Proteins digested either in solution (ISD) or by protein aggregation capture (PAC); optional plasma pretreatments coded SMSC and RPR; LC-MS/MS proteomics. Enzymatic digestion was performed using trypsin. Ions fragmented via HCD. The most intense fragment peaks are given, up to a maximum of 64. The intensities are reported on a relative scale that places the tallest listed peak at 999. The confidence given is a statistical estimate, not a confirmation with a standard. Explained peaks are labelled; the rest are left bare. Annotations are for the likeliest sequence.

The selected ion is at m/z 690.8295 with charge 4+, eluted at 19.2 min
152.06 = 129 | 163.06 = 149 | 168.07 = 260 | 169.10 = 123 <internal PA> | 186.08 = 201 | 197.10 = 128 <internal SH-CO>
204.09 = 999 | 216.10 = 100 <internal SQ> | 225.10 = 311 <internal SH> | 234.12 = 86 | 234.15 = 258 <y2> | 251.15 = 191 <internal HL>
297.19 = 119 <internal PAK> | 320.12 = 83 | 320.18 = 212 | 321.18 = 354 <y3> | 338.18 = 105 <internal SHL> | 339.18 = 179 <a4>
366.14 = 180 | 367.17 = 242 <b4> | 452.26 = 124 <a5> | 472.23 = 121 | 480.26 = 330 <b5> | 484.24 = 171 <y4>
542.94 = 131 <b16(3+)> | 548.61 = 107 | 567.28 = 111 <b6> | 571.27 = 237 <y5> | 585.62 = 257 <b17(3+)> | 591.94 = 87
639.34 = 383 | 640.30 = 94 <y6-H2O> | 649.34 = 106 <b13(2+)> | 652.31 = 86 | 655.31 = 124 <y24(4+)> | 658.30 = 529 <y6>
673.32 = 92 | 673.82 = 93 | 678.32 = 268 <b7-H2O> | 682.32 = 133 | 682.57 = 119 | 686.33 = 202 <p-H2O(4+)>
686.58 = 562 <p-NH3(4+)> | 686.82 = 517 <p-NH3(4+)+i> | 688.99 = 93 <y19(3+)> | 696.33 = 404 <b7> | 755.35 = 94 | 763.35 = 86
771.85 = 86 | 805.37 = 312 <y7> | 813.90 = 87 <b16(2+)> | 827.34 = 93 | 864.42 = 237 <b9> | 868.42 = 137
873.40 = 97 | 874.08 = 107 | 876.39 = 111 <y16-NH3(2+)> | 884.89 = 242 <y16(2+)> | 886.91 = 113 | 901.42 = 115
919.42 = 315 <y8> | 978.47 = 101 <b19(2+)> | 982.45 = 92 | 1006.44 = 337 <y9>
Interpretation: AASHLSEPAKPAHSQNQSNFSSYSSK - 99%
Monoisotopic mass: 2759.2899 Da | Mass error: -0.4 ppm | Matched intensity: 64% | Bond coverage: 17 of 25 | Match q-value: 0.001 | Precursor neutral mass: 2759.289 Da